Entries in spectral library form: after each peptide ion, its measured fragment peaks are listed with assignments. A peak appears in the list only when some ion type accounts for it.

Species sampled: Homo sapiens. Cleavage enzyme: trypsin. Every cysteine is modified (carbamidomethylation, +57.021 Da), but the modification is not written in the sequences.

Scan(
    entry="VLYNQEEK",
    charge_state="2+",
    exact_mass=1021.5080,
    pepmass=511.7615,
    masses=[129.10, 130.09, 136.08, 147.11, 185.16, 213.16, 243.11, 258.14, 276.16, 278.11, 387.19, 405.20, 515.25, 533.26, 535.22, 630.27, 647.30, 792.35, 793.35, 810.36, 923.44],
    heights=[13, 6, 27, 11, 62, 14, 4, 4, 5, 4, 5, 4, 3, 6, 4, 4, 30, 3, 6, 100, 29],
    assignment=["y1-H2O", "y1-NH3", "immonium Y", "y1", "a2", "b2", "int. NQ", "y2-H2O", "y2", "int. YN", "y3-H2O", "y3", "y4-H2O", "y4", "int. YNQE", "y5-NH3", "y5", "y6-H2O", "y6-NH3", "y6", "y7"]
)
Confidence: 0.99

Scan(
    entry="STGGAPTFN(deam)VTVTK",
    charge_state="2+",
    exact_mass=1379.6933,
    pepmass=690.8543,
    masses=[120.08, 129.10, 130.09, 147.11, 161.09, 169.10, 171.08, 171.11, 186.09, 189.09, 199.11, 215.10, 216.10, 228.10, 248.16, 285.12, 287.14, 303.13, 346.17, 356.15, 374.17, 448.27, 461.20, 547.34, 661.32, 809.44, 910.49, 989.52, 1007.54, 1192.61],
    heights=[12, 23, 6, 13, 12, 5, 13, 8, 5, 20, 6, 5, 8, 7, 7, 4, 4, 9, 6, 8, 5, 9, 13, 6, 5, 10, 9, 4, 100, 16],
    assignment=["immonium F", "y1-H2O", "y1-NH3", "y1", "a2", "int. AP", "b2-H2O", "int. PT-CO", "int. GGA", "b2", "int. PT", "int. N(deam)V", "int. TGG", "b3-H2O", "y2", "b4-H2O", "int. TGGA", "b4", "a5", "b5-H2O", "b5", "y4", "int. PTFN(deam)", "y5", "int. PTFN(deam)VT", "y7", "y8", "y9-H2O", "y9", "y12"]
)
Confidence: 0.95

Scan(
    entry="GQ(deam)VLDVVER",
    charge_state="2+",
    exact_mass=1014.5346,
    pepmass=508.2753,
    masses=[159.08, 175.12, 185.16, 187.07, 201.12, 213.16, 229.12, 258.15, 286.14, 304.16, 328.19, 403.23, 502.30, 617.33, 730.41, 829.48],
    heights=[28, 21, 13, 59, 14, 4, 4, 4, 28, 4, 10, 15, 38, 90, 100, 38],
    assignment=["a2", "y1", "int. VL-CO", "b2", "int. Q(deam)V-CO", "int. VL", "int. Q(deam)V", "a3", "b3", "y2", "int. VLD", "y3", "y4", "y5", "y6", "y7"]
)
Confidence: 0.98

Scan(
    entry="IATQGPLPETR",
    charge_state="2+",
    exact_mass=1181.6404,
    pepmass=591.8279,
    masses=[155.08, 157.13, 173.09, 175.12, 185.13, 212.10, 230.11, 268.17, 276.17, 286.18, 440.24, 485.24, 502.26, 712.40, 769.42, 880.45, 897.48, 980.52, 998.53, 1069.56],
    heights=[6, 17, 4, 12, 23, 7, 14, 4, 12, 5, 5, 6, 38, 44, 100, 14, 25, 8, 27, 11],
    assignment=["int. GP", "a2", "int. AT", "y1", "b2", "int. TQ-H2O", "int. TQ", "b3-H2O", "y2", "b3", "y8-H2O^2", "y4-NH3", "y4", "y6", "y7", "y8-NH3", "y8", "y9-H2O", "y9", "y10"]
)
Confidence: 0.99

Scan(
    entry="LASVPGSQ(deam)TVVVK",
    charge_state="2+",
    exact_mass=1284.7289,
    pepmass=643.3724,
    masses=[129.10, 130.09, 147.11, 155.08, 157.13, 159.08, 159.11, 185.13, 187.11, 242.11, 246.18, 254.15, 272.16, 345.25, 353.22, 371.16, 444.32, 472.20, 545.36, 571.27, 761.43, 818.46, 897.50, 915.51, 1014.59, 1101.61, 1172.64],
    heights=[5, 1, 3, 1, 8, 1, 8, 17, 1, 1, 1, 32, 19, 1, 7, 4, 1, 3, 2, 10, 1, 7, 2, 100, 2, 6, 1],
    assignment=["y1-H2O", "y1-NH3", "y1", "int. PG", "a2", "int. AS", "int. SV-CO", "b2", "int. SV", "int. PGS", "y2", "b3-H2O", "b3", "y3", "b4-H2O", "int. PGSQ(deam)", "y4", "int. PGSQ(deam)T", "y5", "int. PGSQ(deam)TV", "y7", "y8", "y9-H2O", "y9", "y10", "y11", "y12"]
)
Confidence: 0.95

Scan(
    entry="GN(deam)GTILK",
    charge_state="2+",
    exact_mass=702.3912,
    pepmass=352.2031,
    masses=[129.10, 130.09, 145.06, 147.11, 173.06, 230.08, 237.67, 242.19, 257.17, 260.20, 313.11, 373.28, 474.33, 513.34, 531.35, 628.37, 646.38],
    heights=[43, 57, 20, 100, 71, 6, 5, 9, 13, 82, 10, 36, 33, 29, 94, 47, 17],
    assignment=["y1-H2O", "y1-NH3", "a2", "y1", "b2", "b3", "y4^2", "y2-H2O", "y5-H2O^2", "y2", "b4-H2O", "y3", "y4", "y5-H2O", "y5", "y6-H2O", "y6"]
)
Confidence: 0.99